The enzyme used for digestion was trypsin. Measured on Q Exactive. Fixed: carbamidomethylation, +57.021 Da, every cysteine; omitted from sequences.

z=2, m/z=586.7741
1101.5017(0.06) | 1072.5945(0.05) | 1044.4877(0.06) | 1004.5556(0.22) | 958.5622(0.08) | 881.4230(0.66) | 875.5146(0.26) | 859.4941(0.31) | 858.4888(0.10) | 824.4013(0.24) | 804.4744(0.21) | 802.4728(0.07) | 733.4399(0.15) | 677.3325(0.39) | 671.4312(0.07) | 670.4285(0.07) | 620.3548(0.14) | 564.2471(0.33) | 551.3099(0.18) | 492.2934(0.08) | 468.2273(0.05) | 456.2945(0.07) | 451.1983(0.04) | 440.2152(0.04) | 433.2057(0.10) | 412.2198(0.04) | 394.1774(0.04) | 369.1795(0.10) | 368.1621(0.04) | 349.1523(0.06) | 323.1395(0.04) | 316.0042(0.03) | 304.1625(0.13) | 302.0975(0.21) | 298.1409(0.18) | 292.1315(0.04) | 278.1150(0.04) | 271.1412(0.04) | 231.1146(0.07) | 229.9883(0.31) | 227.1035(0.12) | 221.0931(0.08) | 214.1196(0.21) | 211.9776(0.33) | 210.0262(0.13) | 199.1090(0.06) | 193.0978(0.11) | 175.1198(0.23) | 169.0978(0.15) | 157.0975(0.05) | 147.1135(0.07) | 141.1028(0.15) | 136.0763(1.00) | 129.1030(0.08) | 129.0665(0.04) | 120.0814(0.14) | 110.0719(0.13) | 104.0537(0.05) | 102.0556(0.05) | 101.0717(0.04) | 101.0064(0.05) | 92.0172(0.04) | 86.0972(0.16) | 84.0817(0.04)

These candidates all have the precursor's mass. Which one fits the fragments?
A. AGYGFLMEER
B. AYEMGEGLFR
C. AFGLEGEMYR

Option A: AGYGFLMEER. Tally of matched b and y ions: 12 for A, 3 for B and 2 for C.

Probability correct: 0.99
Fragment matches:
imm L/I 86.0972
a2 101.0717
imm E 102.0556
imm M 104.0537
imm F 120.0814
b2 129.0665
imm Y 136.0763
y1 175.1198
int. GY-CO 193.0978
int. GY 221.0931
int. GYG 278.1150
b3 292.1315
y2 304.1625
b4 349.1523
int. YGF 368.1621
y3 433.2057
y4 564.2471
y5 677.3325
y6 824.4013
y7 881.4230
y8 1044.4877
y9 1101.5017